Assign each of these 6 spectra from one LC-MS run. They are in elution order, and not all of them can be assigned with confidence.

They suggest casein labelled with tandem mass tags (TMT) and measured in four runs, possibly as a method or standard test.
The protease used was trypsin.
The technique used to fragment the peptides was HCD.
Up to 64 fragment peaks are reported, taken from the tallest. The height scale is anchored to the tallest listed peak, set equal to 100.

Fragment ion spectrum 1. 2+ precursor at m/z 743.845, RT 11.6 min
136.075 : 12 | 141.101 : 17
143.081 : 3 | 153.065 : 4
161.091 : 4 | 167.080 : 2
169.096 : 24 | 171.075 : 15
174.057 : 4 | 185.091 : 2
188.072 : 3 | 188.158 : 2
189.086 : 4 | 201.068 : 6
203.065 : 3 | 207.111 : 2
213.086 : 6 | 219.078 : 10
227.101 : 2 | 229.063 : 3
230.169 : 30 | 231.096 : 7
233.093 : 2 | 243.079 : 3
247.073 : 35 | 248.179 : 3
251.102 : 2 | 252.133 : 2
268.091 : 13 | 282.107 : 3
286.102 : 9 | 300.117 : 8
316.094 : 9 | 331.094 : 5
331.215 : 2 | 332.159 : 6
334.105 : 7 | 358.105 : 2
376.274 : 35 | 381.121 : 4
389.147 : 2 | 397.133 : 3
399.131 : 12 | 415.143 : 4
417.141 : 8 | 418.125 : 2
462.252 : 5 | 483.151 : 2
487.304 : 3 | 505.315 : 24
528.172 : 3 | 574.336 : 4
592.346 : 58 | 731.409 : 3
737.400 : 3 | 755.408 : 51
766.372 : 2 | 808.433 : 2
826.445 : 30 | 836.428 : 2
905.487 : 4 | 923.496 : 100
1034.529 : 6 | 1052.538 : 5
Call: MDSTEPAYSEK(+229.16)
Confidence in the match: very strong, 99%
Modifications: a TMT 6/10/11-plex tag on K11 | Theoretical neutral mass: 1485.6860 Da | Cleavages seen: 9 of 10
Marked peaks: 923.50 is y6, 592.35 is y3, 755.41 is y4, 247.07 is b2, 376.27 is y1, 230.17 is whole tag, 826.45 is y5, 169.10 is internal PA, 505.32 is y2, 141.10 is internal PA-CO, 171.08 is internal ST-H2O, 136.08 is Y immonium, 219.08 is a2, 316.09 is b3-H2O, 417.14 is b4-H2O, 231.10 is internal TE, 334.11 is b3, 1034.53 is y7-H2O, 332.16 is internal PAY, 213.09 is internal TE-H2O, 462.25 is y6++, 1052.54 is y7, 905.49 is y6-H2O, 189.09 is internal ST, 574.34 is y3-H2O, 161.09 is internal ST-CO, 487.30 is y2-H2O, 737.40 is y4-H2O, 203.07 is internal DS, 229.06 is b2-H2O, 227.10 is internal EP, 251.10 is internal YS, 808.43 is y5-H2O

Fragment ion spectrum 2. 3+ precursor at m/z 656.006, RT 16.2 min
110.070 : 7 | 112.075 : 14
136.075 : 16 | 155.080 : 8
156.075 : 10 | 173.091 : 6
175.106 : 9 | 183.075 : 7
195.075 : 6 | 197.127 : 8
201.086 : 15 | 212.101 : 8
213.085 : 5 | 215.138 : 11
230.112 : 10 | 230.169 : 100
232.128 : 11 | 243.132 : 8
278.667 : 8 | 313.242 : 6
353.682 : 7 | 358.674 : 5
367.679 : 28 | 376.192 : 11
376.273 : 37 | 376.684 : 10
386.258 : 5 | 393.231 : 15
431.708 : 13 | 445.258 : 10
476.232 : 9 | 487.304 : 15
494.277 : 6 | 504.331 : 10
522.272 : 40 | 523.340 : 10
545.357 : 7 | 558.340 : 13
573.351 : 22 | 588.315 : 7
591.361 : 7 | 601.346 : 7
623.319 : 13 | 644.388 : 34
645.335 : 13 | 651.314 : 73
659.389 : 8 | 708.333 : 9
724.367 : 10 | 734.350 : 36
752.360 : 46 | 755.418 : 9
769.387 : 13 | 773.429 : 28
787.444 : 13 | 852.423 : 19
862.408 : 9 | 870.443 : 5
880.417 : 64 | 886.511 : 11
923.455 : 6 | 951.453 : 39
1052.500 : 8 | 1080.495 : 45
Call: (+229.16)-YEETQAELEAS(-18.01)QK(+229.16)
Confidence in the match: strong, 85%
Could also be: something unlisted [very weak, 15%]
Modifications: a TMT 6/10/11-plex tag on the N-terminus, dehydration on S11 and a TMT 6/10/11-plex tag on K13 | Theoretical neutral mass: 1965.0097 Da | Cleavages seen: 12 of 12
Marked peaks: 230.17 is whole tag, 651.31 is b3, 880.42 is b5, 752.36 is b4, 1080.50 is b7, 522.27 is b2, 951.45 is b6, 376.27 is y1, 734.35 is b4-H2O, 644.39 is y4, 773.43 is y5, 573.35 is y3, 852.42 is a5, 136.08 is Y immonium, 393.23 is b1, 487.30 is y2-NH3, 201.09 is internal AE, 623.32 is a3, 215.14 is internal EL-CO, 886.51 is y6, 230.11 is internal TQ, 724.37 is a4, 504.33 is y2, 755.42 is y5-H2O, 862.41 is b5-H2O, 278.67 is y3-NH3++, 212.10 is internal TQ-H2O, 1052.50 is a7, 243.13 is internal EL, 183.08 is internal AE-H2O, 923.46 is a6, 173.09 is internal AE-CO, 494.28 is a2

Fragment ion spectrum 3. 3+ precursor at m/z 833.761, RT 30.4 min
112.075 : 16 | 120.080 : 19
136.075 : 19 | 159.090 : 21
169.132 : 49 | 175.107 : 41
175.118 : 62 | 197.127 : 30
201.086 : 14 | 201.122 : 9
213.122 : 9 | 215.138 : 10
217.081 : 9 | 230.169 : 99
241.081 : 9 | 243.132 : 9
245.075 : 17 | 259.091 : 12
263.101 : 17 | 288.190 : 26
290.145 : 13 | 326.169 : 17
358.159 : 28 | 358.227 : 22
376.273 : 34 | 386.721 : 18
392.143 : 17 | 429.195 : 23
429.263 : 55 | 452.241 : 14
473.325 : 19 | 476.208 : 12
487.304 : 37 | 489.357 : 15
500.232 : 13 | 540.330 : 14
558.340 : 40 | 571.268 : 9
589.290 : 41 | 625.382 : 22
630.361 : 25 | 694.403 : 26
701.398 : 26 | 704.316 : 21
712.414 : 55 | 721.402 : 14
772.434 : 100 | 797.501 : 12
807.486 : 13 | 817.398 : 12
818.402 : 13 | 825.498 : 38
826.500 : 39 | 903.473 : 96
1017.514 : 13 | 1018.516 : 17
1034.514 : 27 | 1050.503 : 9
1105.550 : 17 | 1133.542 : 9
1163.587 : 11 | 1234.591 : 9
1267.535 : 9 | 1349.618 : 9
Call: (+229.16)-QAPVSLPVESEDSLIDLGEDR with an M+1 precursor
Confidence in the match: very strong, 99%
Modifications: a TMT 6/10/11-plex tag on the N-terminus | Theoretical neutral mass: 2497.2751 Da | Cleavages seen: 12 of 20
Marked peaks: 230.17 is whole tag, 175.12 is y1, 712.41 is b5, 429.26 is b2, 589.29 is y5, 826.50 is b6 iso1, 825.50 is b6, 694.40 is b5-H2O, 358.23 is b1, 625.38 is b4, 704.32 is y6, 326.17 is internal PVE, 1018.52 is y9 iso1, 807.49 is b6-H2O, 818.40 is y7 iso1, 1017.51 is y9, 290.15 is y2, 476.21 is y4, 797.50 is a6, 817.40 is y7

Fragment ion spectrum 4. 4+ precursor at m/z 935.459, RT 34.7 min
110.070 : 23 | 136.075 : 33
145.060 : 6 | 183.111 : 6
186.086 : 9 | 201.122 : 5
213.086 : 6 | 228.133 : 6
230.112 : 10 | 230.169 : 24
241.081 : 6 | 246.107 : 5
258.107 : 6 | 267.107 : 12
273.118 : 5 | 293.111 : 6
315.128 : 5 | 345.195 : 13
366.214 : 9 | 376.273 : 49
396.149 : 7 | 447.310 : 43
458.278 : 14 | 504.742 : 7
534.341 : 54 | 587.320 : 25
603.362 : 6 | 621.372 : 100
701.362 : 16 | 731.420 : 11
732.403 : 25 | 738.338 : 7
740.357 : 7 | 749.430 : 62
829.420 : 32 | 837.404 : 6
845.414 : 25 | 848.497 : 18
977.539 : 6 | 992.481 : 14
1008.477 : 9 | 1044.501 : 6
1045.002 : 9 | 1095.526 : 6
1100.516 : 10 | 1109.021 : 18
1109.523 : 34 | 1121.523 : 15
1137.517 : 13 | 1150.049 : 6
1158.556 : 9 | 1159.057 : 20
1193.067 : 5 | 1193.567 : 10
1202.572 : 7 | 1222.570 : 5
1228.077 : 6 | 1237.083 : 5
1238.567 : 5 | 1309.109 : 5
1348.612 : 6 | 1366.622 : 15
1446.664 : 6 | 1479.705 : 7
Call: no reliable match

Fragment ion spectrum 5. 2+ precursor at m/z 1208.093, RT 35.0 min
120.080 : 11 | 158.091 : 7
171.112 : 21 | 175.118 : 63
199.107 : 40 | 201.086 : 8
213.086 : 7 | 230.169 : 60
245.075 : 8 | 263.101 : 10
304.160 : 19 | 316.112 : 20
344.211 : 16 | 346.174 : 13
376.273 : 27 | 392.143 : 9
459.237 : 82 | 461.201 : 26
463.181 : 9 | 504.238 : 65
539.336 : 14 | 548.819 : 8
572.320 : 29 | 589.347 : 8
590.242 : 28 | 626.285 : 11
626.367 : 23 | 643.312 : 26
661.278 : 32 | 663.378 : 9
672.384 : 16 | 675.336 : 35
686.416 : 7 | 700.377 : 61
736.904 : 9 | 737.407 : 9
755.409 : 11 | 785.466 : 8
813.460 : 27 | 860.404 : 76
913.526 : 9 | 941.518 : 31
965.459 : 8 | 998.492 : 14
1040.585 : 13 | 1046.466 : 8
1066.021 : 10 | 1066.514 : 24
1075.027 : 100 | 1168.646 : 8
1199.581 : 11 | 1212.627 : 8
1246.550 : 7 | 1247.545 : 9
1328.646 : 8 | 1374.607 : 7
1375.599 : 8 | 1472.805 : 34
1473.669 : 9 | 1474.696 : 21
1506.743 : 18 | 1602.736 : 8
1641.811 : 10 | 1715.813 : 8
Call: (+229.16)-NDLQLQVQAEADGLADAEER with an M+1 precursor
Confidence in the match: strong, 90%
Modifications: a TMT 6/10/11-plex tag on the N-terminus | Theoretical neutral mass: 2413.1924 Da | Cleavages seen: 13 of 19
Marked peaks: 459.24 is b2, 860.40 is y8, 504.24 is y4, 175.12 is y1, 700.38 is b4, 230.17 is whole tag, 941.52 is b6, 572.32 is b3, 813.46 is b5, 316.11 is internal EAD, 304.16 is y2, 344.21 is b1, 672.38 is a4, 1040.59 is b7, 1473.67 is y14, 1247.55 is y12 iso1, 913.53 is a6, 1046.47 is y10, 1375.60 is y13 iso1, 785.47 is a5, 1168.65 is b8, 1374.61 is y13, 1246.55 is y12, 158.09 is y1-NH3

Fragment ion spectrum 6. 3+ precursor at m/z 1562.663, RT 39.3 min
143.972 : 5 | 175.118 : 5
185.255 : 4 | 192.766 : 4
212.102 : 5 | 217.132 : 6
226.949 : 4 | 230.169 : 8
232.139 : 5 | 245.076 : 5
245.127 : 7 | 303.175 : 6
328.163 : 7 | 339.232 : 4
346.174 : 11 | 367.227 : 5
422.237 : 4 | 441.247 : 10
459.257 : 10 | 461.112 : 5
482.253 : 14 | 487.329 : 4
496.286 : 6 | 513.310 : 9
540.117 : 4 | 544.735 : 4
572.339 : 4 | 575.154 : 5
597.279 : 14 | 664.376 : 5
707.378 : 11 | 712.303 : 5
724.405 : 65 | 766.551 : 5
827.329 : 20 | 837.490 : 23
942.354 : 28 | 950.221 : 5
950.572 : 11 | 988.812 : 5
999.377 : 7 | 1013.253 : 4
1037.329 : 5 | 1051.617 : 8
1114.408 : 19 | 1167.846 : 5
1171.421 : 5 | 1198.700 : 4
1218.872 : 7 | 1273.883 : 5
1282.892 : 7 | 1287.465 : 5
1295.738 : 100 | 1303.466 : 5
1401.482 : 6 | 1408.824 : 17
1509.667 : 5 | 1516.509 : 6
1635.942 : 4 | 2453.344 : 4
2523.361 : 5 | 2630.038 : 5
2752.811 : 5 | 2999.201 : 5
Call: (+229.16)-HDDDDDGDGDDDDDDNDDDDEILEENLLPFTIIPNPLAGR with an M+2 precursor
Confidence in the match: strong, 95%
Modifications: a TMT 6/10/11-plex tag on the N-terminus | Theoretical neutral mass: 4682.9855 Da | Cleavages seen: 24 of 39
Marked peaks: 1295.74 is y12, 724.41 is y7, 942.35 is b6, 837.49 is y8, 827.33 is b5, 1114.41 is b8, 1408.82 is y13, 482.25 is b2, 597.28 is b3, 346.17 is internal PFT, 707.38 is y7-NH3, 950.57 is y9, 459.26 is internal LPFT, 513.31 is y5, 230.17 is whole tag, 1051.62 is y10, 245.13 is internal PF, 1282.89 is b21++, 999.38 is b7, 328.16 is internal PFT-H2O, 496.29 is y5-NH3, 217.13 is internal PF-CO, 1401.48 is b11, 1516.51 is b12, 303.18 is y3, 1273.88 is b21-H2O++, 367.23 is b1, 212.10 is internal PN, 712.30 is b4, 232.14 is y2, 461.11 is internal DDDD, 1171.42 is b9, 1037.33 is b17-NH3++, 175.12 is y1, 245.08 is internal DE, 1198.70 is y11, 1635.94 is y15, 572.34 is internal PFTII, 339.23 is a1, 422.24 is internal IPNP